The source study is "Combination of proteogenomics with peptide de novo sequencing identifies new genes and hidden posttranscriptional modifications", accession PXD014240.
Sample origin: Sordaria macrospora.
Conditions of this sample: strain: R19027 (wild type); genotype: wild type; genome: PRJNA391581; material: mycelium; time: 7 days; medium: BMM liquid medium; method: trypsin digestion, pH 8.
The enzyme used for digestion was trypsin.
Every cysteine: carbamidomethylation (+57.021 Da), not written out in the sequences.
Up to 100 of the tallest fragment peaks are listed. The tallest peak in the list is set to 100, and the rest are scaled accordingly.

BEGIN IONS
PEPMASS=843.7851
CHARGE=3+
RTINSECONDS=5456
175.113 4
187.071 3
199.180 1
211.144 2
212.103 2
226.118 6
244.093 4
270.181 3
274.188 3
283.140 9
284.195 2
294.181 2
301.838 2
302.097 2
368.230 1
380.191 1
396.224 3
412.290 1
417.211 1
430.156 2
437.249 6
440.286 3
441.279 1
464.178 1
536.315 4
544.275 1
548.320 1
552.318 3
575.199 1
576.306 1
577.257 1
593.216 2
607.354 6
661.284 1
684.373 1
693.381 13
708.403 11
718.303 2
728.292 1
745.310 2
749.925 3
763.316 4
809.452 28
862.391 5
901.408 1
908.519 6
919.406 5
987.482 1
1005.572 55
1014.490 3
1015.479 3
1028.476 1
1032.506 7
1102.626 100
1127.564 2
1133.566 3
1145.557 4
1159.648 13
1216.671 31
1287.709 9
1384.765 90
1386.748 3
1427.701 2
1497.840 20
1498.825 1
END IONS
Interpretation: GEDQYGLVGILPAGGPPVTTAVYVR, 99%
Modifications: none
Chemical formula: C115H181N29O35
Error: +2.4 ppm
Bond coverage: 21 of 24
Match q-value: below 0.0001
Source protein: APP protein (app, Q50JB7)
Taxon: Sordaria macrospora
Precursor neutral mass: 2528.333 Da
Ion assignments:
b2: 187.071
internal-LP: 211.144
internal-GGP: 212.103
internal-PAG: 226.118
internal-DQ: 244.093
internal-GLV: 270.181
y2: 274.188
internal-PAGG: 283.140
internal-GIL: 284.195
internal-PPV: 294.181
b3: 302.097
internal-PAGGP: 380.191
y7-H2O^2: 396.224
b4: 430.156
y3: 437.249
internal-DQYG: 464.178
y4: 536.315
b5-H2O: 575.199
b5: 593.216
y5: 607.354
y14-NH3^2: 684.373
y6: 708.403
b7-H2O: 745.310
b7: 763.316
y7: 809.452
b8: 862.391
b9-H2O: 901.408
y8: 908.519
b9: 919.406
y9: 1005.572
b10-H2O: 1014.490
b10-NH3: 1015.479
b10: 1032.506
y10: 1102.626
b11-H2O: 1127.564
y11: 1159.648
y12: 1216.671
y13: 1287.709
y14: 1384.765
b15: 1427.701
y15: 1497.840